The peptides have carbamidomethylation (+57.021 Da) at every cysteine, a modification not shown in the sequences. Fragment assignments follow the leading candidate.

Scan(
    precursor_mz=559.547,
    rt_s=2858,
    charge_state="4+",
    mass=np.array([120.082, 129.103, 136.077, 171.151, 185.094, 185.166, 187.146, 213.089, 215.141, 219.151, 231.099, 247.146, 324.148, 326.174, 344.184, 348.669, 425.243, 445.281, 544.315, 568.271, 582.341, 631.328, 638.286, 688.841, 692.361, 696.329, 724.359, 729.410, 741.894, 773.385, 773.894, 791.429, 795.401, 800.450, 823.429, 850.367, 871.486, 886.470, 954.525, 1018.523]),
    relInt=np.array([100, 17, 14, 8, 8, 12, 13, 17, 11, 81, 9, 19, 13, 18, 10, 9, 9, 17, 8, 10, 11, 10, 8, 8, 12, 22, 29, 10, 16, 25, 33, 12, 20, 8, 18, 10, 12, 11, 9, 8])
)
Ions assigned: F immonium (120.08), y1-H2O (129.10), int(TL-CO) (187.15), int(ET-H2O) (213.09), int(TL) (215.14), a2 (219.15), int(ET) (231.10), b2 (247.15), int(ETL-H2O) (326.17), int(ETL) (344.18), y5 (445.28), y6 (582.34), y12(2+) (631.33), y13(2+) (688.84), y14-CH4SO(2+) (692.36), y14(2+) (724.36), y7 (729.41), y15-CH4SO(2+) (741.89), y15(2+) (773.89), y16-CH4SO(2+) (791.43), y8 (800.45), y16(2+) (823.43), y9 (871.49), y10-CH4SO (954.53), y10 (1018.52)
Proposed sequence: FVETLVVADDKM(ox)AAFHGAGLK, 99%
Modified residues: oxidation on M12
Elemental formula: C101H159N25O30S
Calculated mass: 2234.1405 Da
Intensity explained: 73%
Observed mass: 2234.159 Da
Order not fixed by the main ion series: F1-V2, E3-L5, D10-K11, G17-K21

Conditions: Taxon: Homo sapiens. The digesting enzyme was trypsin. MS/MS fragmentation: HCD.